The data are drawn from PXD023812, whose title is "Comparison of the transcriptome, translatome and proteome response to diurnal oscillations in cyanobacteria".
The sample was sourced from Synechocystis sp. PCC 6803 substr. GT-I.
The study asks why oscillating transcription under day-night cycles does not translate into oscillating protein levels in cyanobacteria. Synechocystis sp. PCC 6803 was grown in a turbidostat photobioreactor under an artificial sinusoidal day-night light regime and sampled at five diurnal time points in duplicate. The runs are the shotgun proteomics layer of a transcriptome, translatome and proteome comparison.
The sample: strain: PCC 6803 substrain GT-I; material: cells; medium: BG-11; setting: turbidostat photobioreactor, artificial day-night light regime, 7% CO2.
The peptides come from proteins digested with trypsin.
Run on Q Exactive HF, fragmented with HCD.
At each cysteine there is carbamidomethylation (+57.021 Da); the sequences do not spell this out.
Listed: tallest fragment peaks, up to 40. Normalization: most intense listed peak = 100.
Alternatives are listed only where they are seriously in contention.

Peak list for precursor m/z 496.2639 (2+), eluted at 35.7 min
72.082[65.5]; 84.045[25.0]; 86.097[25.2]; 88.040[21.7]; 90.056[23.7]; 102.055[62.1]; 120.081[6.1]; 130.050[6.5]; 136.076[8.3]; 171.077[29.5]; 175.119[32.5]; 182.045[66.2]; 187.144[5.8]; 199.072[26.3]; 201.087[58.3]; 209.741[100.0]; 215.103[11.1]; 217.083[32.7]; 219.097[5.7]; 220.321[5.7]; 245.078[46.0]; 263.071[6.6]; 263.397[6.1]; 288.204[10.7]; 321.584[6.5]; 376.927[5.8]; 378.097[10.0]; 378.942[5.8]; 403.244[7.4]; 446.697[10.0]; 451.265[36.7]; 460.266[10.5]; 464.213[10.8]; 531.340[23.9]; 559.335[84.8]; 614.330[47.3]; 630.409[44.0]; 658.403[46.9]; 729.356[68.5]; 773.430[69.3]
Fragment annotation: 90.056 [y1+], 219.097 [y2+], 403.244 [b3+], 460.266 [b4+], 559.335 [b5+], 658.403 [b6+], 773.430 [b7+], 201.087 [y2-H2O+], 531.340 [a5+], 630.409 [a6+], 72.082 [immonium V], 84.045 [immonium E-H2O], 88.040 [immonium D], 102.055 [immonium E], 120.081 [immonium F]
Candidates, best first:
- RVFGVVDEA: 0.99
Calculated mass: 990.5134 Da | Precursor mass error: -0.2 ppm | Share of listed intensity explained: 47% | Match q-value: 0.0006 | Species: Synechocystis sp. | Precursor neutral mass: 990.513 Da | Stretches of unproven order: R1-F3
Another precursor seems to contribute: DM(+15.99)DYYLR (2+, m/z 496.21): 175.119 [y1+], 263.071 [b2+], 288.204 [y2+], 378.097 [b3+], 451.265 [y3+], 614.330 [y4+], 729.356 [y5+]